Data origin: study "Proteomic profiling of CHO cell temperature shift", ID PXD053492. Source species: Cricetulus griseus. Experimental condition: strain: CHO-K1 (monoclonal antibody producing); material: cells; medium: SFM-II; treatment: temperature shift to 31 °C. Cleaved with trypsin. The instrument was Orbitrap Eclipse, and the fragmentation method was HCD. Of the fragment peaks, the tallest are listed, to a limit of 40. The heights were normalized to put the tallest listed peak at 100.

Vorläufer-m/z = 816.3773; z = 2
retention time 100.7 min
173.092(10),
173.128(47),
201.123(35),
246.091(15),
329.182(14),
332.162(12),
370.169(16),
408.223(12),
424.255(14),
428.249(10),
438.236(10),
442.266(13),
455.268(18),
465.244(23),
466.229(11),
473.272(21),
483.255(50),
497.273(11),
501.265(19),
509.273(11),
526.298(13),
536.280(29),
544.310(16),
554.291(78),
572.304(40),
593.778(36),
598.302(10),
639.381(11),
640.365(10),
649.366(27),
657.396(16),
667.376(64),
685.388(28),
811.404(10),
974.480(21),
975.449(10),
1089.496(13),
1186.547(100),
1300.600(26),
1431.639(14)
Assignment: SIMNPDYNVEFFR
Assignment confidence: 99%
Modified residues: none | Precursor mass error: -3.0 ppm | Explained intensity: 34% | Cleavages seen: 7 of 12 | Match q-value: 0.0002 | Protein: SUMO-activating enzyme subunit 2 (Uba2, A0A8C2QCQ7) | Species: Cricetulus griseus | Observed mass: 1630.740 Da | Termini: one end was not made by the enzyme | Stretches of unproven order: S1-I2, N8-V9, E10-R13
Labelled peaks:
173.128: a2
201.123: b2
332.162: b3
593.778: y9++
598.302: y4
811.404: y6
974.480: y7
1089.496: y8
1186.547: y9
1300.600: y10
1431.639: y11